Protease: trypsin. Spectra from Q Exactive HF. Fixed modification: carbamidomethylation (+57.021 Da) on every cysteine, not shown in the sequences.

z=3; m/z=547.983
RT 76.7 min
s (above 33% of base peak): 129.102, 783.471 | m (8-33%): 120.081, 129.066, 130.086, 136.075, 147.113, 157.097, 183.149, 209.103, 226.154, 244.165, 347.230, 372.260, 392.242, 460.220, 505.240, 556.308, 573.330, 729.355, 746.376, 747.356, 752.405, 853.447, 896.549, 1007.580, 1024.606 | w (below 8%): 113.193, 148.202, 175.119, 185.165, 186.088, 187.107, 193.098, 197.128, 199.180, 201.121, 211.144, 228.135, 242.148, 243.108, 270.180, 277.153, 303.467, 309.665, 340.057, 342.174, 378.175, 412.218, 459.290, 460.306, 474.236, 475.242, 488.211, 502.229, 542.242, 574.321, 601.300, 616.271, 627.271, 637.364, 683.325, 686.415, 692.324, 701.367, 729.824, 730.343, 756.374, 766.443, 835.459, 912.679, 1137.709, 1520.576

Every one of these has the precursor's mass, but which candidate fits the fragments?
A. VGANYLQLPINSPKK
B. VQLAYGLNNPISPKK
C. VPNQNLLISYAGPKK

Candidate A. Matched ions (b and y): 15 for A, 6 for B and 3 for C.

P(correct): 0.99
Annotated peaks:
* 147.11 = y1 +K
* 372.26 = y3 +PK
* 459.29 = y4 +S
* 573.33 = y5 +N
* 686.42 = y6 +I
* 783.47 = y7 +P
* 392.24 = y7 2+
* 896.55 = y8 +L
* 1024.61 = y9 +Q
* 1137.71 = y10 +L
* 157.10 = b2 +VG
* 228.14 = b3 +A
* 342.17 = b4 +N
* 505.24 = b5 +Y
* 746.38 = b7 +LQ
* 130.09 = y1-NH3
* 556.31 = y5-NH3
* 766.44 = y7-NH3
* 1007.58 = y9-NH3
* 488.21 = b5-NH3
* 601.30 = b6-NH3
* 729.36 = b7-NH3
* 129.10 = a2
* 129.07 = internal-GA
* 183.15 = internal-LP-CO
* 186.09 = internal-AN
* 211.14 = internal-LP
* 226.15 = internal-PK
* 242.15 = internal-LQ
* 243.11 = internal-GAN
* 277.15 = internal-YL
* 412.22 = internal-PINS
* 637.36 = internal-PINSPK
* 136.08 = imm(Y)